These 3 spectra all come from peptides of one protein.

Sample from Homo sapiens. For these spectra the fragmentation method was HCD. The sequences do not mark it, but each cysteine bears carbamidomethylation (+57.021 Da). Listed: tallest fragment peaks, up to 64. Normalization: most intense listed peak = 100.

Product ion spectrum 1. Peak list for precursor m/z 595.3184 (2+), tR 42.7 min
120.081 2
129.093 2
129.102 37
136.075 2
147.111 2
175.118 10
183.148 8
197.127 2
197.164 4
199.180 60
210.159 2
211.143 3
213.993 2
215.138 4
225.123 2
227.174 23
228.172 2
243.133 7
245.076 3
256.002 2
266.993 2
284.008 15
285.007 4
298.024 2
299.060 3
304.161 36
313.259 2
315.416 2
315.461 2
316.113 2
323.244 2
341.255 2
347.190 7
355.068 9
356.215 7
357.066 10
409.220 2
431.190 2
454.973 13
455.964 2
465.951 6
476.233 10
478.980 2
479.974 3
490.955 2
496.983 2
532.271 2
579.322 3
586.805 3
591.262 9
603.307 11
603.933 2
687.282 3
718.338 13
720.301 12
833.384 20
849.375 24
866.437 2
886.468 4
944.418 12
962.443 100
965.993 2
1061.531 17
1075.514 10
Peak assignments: y1 = 175.12 | y2 = 304.16 | y4 = 532.27 | y5 = 603.31 | y6 = 718.34 | y7 = 849.38 | y9 = 1061.53 | b2 = 228.17 | b3 = 341.26 | b8 = 886.47 | b2-H2O = 210.16 | b2-NH3 = 211.14 | b3-H2O = 323.24 | a3 = 313.26 | precursor-NH3 2+ = 586.81 | int(DE) = 245.08
Proposed peptide: KVIMDALDER
Assignment confidence: probable, 90%
Probable co-eluting peptide: IIEIEDEAEK, charge 2, m/z 594.80; its peaks: y1 = 147.11 | b2 = 227.17 | y3 = 347.19 | b3 = 356.22 | y4 = 476.23 | y5 = 591.26 | y6 = 720.30 | y7 = 833.38 | y9 = 1075.51

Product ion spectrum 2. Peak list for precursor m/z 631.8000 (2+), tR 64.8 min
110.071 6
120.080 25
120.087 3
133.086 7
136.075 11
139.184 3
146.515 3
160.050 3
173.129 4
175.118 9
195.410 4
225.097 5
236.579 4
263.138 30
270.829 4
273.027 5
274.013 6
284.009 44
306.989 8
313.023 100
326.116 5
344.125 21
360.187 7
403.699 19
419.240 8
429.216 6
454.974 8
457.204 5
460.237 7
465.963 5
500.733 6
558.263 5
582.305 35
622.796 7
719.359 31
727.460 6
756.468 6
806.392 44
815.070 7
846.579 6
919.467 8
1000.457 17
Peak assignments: y2 = 263.14 | y3 = 419.24 | y4 = 582.31 | y5 = 719.36 | y5 2+ = 360.19 | y6 = 806.39 | y6 2+ = 403.70 | y7 = 919.47 | y7 2+ = 460.24 | b3 = 344.13 | b4 = 457.20 | b8 = 1000.46 | b8 2+ = 500.73 | b3-H2O = 326.12 | a4 = 429.22 | precursor-H2O 2+ = 622.80 | int(SH) = 225.10 | immonium H = 110.07 | immonium F = 120.08 | immonium Y = 136.08
Proposed peptide: [Gln->pyro-Glu]-QTMLSHYRPF
Assignment confidence: confident, 99%

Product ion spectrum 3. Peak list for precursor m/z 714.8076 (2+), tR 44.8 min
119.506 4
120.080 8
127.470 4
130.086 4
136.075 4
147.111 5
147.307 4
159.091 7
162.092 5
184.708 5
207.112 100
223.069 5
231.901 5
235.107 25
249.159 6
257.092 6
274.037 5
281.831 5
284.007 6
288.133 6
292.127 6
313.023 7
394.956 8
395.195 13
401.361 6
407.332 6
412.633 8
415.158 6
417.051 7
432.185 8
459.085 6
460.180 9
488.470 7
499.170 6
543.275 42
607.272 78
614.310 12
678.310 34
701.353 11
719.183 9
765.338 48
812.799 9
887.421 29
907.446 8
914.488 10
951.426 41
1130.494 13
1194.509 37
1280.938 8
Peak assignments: y1 = 147.11 | y3 = 395.20 | y5 = 607.27 | y6 = 678.31 | y7 = 765.34 | y8 = 951.43 | y11 = 1194.51 | b2 = 235.11 | b3 = 292.13 | y1-NH3 = 130.09 | y5-CH4SO = 543.28 | y6-CH4SO = 614.31 | y8-CH4SO = 887.42 | b5-H2O = 460.18 | a2 = 207.11 | immonium F = 120.08 | immonium W = 159.09
Proposed peptide: SFGGEWSAPDTM[Oxidation]K
Assignment confidence: confident, 99%

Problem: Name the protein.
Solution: Tripartite motif-containing protein 29 (TRIM29, Q14134).

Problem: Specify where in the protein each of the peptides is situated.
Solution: KVIMDALDER (344-353), SFGGEWSAPDTMK (457-469), QTMLSHYRPF (565-574).

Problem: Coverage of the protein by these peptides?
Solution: 33 of 588 residues; coverage 6%.